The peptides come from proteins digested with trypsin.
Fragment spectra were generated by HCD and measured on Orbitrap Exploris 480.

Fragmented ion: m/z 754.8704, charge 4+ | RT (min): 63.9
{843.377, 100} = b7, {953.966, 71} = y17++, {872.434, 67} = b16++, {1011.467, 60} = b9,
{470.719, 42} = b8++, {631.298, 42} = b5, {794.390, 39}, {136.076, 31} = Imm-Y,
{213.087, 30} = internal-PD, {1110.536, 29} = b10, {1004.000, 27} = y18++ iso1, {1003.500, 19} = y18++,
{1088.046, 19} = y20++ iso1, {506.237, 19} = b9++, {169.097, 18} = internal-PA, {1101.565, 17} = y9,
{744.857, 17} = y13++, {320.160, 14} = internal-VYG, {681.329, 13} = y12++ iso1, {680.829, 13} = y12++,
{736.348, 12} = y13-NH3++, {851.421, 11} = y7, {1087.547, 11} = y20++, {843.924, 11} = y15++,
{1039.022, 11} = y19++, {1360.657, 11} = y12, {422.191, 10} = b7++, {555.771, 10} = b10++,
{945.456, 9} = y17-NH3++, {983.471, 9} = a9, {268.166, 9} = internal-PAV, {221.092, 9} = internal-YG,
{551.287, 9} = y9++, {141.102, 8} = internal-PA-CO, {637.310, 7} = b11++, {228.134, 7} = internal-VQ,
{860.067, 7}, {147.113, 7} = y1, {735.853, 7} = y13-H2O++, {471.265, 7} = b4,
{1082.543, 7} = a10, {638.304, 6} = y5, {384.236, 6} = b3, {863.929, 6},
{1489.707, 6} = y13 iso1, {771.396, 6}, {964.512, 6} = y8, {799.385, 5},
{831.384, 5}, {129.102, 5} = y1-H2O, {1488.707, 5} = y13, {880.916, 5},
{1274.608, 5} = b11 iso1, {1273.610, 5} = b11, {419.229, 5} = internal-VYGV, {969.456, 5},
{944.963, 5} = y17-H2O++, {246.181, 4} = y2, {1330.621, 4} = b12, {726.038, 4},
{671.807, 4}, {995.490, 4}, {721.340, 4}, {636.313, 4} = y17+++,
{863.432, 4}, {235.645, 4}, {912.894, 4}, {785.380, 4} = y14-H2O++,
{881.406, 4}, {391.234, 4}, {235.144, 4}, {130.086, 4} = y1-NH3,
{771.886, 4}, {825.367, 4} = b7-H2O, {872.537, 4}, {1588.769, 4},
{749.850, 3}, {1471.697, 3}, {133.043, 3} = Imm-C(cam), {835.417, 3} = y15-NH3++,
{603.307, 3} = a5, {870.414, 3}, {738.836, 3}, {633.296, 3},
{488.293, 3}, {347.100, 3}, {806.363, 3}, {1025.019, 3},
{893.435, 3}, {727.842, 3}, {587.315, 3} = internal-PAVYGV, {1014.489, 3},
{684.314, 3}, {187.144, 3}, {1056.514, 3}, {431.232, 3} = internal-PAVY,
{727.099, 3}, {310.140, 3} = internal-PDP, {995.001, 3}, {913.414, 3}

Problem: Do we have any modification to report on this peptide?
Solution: Yes, list carbamidomethylation on C5 and carbamidomethylation on C24.

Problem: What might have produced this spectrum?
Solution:
- RVQSC[+57.0215]PDPAVYGVVQSGDHIGRTC[+57.0215]MVK (high, 99%)

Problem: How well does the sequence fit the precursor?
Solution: Since the calculated m/z is 754.8692, the error works out to +1.6 ppm.

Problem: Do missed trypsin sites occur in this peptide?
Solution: Count: 2. Location: after R1 and R22.